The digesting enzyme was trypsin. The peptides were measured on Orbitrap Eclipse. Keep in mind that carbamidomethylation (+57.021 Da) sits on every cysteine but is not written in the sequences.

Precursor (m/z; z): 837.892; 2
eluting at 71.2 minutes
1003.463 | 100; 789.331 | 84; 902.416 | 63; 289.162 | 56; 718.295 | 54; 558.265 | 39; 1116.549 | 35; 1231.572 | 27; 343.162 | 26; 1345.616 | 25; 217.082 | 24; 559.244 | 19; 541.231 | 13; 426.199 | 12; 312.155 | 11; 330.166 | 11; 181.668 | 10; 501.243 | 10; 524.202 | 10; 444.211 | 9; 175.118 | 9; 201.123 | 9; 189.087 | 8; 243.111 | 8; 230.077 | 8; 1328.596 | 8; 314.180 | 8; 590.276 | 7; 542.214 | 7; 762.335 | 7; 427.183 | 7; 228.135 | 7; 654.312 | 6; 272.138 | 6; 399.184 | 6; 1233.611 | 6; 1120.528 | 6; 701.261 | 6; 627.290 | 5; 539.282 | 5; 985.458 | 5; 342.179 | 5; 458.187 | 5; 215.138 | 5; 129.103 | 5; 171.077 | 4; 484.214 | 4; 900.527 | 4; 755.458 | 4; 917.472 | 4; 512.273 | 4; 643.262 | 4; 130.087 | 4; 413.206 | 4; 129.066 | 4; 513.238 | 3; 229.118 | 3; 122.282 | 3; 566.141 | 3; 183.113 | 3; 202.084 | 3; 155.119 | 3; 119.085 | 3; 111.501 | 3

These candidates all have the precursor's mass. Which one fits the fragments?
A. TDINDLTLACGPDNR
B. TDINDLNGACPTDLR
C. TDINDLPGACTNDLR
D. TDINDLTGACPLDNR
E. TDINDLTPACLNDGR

A.

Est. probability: 0.99
Explained peaks: 175.118 = y1, 189.087 = a2, 201.123 = internal DI-CO, 202.084 = internal ND-CO, 215.138 = internal LT, 217.082 = b2, 228.135 = internal IN, 229.118 = internal DI, 230.077 = internal ND, 272.138 = y2-NH3, 289.162 = y2, 312.155 = b3-H2O, 330.166 = b3, 343.162 = internal DIN, 426.199 = b4-H2O, 427.183 = b4-NH3, 444.211 = b4, 458.187 = internal DIND, 484.214 = y4-NH3, 501.243 = y4, 541.231 = b5-H2O, 542.214 = b5-NH3, 558.265 = y5, 654.312 = b6-H2O, 701.261 = y6-NH3, 718.295 = y6, 789.331 = y7, 902.416 = y8, 985.458 = y9-H2O, 1003.463 = y9, 1116.549 = y10, 1231.572 = y11, 1328.596 = y12-NH3, 1345.616 = y12